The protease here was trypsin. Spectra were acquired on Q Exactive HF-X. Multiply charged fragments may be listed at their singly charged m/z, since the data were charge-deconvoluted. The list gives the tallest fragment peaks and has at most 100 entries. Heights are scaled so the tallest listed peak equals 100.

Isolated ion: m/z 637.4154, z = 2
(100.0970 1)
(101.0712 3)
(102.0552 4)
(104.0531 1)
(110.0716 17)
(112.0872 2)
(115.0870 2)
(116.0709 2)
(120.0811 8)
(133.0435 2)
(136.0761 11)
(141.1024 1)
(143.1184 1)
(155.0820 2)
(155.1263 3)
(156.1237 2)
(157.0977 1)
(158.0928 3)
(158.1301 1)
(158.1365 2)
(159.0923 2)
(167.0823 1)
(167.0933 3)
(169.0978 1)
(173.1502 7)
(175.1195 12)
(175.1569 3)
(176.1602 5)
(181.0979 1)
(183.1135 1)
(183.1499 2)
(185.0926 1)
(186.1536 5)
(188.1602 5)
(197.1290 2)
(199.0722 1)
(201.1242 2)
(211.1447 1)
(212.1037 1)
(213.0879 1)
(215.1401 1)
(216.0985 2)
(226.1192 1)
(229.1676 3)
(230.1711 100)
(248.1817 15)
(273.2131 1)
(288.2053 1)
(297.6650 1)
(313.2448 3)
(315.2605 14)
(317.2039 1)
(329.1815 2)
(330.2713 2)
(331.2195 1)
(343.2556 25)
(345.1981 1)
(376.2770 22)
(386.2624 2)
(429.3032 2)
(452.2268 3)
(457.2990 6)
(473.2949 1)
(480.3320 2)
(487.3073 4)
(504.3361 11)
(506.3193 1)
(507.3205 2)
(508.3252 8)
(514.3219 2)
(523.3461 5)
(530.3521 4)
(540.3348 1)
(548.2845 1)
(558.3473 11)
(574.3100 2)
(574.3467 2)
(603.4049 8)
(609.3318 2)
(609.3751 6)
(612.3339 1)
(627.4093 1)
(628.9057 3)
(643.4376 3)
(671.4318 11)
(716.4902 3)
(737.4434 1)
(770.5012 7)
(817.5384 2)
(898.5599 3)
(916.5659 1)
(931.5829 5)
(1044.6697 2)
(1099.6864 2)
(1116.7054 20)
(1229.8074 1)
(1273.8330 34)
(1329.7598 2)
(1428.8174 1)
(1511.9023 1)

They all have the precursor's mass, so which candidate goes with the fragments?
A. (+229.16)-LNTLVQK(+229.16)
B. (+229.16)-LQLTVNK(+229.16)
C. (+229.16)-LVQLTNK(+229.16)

Option A. Tally of matched b and y ions: 12 for A, 4 for B and 4 for C.

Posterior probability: 99%
Peak assignments:
101.0712 → Q immonium
230.1711 → whole tag
315.2605 → a1
329.1815 → int NTL
343.2556 → b1
376.2770 → y1
429.3032 → a2
457.2990 → b2
487.3073 → y2-NH3
504.3361 → y2
530.3521 → a3
540.3348 → b3-H2O
558.3473 → b3
603.4049 → y3
628.9057 → parent-NH3^2+
643.4376 → a4
671.4318 → b4
716.4902 → y4
770.5012 → b5
817.5384 → y5
898.5599 → b6
931.5829 → y6
1273.8330 → parent